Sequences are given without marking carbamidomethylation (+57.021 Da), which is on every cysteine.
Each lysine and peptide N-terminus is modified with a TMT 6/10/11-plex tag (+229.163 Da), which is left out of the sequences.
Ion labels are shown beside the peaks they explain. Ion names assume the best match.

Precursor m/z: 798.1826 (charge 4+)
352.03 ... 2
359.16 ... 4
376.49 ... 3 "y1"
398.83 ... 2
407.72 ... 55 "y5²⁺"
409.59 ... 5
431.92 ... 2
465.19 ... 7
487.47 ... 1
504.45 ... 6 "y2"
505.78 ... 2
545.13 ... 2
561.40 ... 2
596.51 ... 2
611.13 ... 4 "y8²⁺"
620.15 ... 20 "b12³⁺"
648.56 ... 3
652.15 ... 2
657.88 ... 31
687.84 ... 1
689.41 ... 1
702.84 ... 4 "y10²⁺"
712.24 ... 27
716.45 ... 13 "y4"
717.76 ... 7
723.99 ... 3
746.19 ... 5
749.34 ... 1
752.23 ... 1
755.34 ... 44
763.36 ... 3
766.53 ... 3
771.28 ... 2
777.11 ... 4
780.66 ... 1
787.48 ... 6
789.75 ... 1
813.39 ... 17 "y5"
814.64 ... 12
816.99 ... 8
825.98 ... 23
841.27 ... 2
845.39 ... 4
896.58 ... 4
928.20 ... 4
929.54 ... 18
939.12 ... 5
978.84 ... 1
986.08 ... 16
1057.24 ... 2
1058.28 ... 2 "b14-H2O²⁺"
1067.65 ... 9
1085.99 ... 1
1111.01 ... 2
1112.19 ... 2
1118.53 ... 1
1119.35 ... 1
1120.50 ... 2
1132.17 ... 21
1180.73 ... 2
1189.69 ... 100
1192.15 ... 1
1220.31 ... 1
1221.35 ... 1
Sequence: KN[Deamidated]DKEAAGEGPALYEDPPDQK
Match confidence: low
Runners-up: KNDKEAAGEGPALYEDPPDQ[Deamidated]K, very low
These differ only in where the modification sits.
Organism: Homo sapiens

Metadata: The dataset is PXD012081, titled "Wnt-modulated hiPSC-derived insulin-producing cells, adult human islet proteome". The sample comes from Homo sapiens. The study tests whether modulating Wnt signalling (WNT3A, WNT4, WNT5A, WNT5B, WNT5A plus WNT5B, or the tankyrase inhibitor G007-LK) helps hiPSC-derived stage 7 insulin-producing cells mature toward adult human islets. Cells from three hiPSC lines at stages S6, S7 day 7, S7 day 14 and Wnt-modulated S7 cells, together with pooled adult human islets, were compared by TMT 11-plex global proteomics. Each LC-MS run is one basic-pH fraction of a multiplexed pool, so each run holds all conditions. The sample: run type: fraction series; material: hiPSC-derived pancreatic endocrine cells and adult pancreatic islets (mixed in TMT pool); extract: basic pH reversed-phase peptide fraction. Proteins were cut into peptides with trypsin. MS instrument: Orbitrap Fusion | fragmentation: CID. Fragment tolerance: 0.5 m/z.